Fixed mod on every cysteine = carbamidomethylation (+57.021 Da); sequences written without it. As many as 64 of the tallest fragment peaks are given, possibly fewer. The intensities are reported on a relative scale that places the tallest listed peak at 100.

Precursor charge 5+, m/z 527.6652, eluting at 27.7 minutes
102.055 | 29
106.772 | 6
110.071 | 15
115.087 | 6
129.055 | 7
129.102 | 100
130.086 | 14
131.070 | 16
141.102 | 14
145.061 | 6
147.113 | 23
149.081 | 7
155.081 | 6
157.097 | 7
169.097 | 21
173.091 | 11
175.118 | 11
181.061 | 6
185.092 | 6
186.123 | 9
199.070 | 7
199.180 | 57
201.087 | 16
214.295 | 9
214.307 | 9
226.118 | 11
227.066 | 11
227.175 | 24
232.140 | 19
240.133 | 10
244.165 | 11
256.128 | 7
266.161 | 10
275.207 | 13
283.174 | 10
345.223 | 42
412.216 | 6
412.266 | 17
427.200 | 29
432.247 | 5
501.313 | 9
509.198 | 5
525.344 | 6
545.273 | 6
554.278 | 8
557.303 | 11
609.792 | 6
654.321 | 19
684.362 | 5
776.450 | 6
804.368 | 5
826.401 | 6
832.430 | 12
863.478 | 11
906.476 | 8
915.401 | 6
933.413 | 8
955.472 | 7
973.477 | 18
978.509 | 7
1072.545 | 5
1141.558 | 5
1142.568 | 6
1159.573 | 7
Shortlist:
  LLESEKGDTVSPAAEEDSGGHIHKK, probability 0.99
Molecular formula: C111H180N32O42
Calculated mass: 2633.2933 Da
Precursor mass error: -1.4 ppm
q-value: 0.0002
Source protein: Ribosomal RNA processing protein 1 homolog B (Rrp1b, Q91YK2)
Location: 353-377
Species: Mus musculus
Neutral mass: 2633.290 Da
Fragment annotation: 102.06 imm. E, 110.07 imm. H, 129.10 y1-18, 130.09 y1-17, 147.11 y1, 199.18 a2, 227.18 b2, 240.13 internal PAA, 256.13 internal SPA, 275.21 y2, 412.27 y3, 432.25 y8(2+), 525.34 y4, 545.27 y10-18(2+), 554.28 y10(2+), 609.79 y11-18(2+), 654.32 y12(2+), 776.45 y7, 863.48 y8, 955.47 b9-18, 973.48 b9, 978.51 y9, 1072.55 b10, 1141.56 b11-18, 1142.57 b11-17, 1159.57 b11

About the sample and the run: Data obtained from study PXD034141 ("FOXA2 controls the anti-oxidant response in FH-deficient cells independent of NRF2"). The sample material stems from Mus musculus. Sample conditions: strain: Fh1-/- clone 1 cell line; material: cells; genotype: Fh1 knockout; time: 48 hours culture; extract: RIME immunoprecipitation, on-bead tryptic digest. Peptides were produced with trypsin as the protease. Instrument used: Q Exactive HF. Fragmentation used: HCD.